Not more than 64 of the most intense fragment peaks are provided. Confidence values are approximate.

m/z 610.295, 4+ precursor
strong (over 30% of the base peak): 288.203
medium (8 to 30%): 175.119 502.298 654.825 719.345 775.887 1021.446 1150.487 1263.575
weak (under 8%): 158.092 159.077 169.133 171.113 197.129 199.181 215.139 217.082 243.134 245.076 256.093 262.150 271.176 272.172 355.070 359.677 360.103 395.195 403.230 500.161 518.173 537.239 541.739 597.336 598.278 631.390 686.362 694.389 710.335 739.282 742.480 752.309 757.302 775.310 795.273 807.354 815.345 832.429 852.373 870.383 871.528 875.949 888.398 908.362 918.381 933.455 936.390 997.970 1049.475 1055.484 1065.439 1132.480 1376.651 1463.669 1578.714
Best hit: LNDGHFMPVLGFGTYAPPEVPR + an aluminium ion in place of three protons (+23.958 Da) (site open)
How sure: 40%
Precursor neutral mass: 2437.151 Da
Ions assigned:
- y1 +R, 175.119
- y2 +P, 272.172
- y6 2+, 359.677
- y7 2+ +A, 395.195
- b5, 537.239
- b7 +FM, 815.345
- y1-NH3, 158.092

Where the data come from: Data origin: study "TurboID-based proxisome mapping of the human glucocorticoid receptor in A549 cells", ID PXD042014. In terms of species, the sample is from Homo sapiens. Experimental condition: strain: A549; material: cells; extract: streptavidin pull-down of biotinylated proteins. The proteins were cleaved with trypsin. Mass spectrometer Q Exactive HF, fragmentation HCD.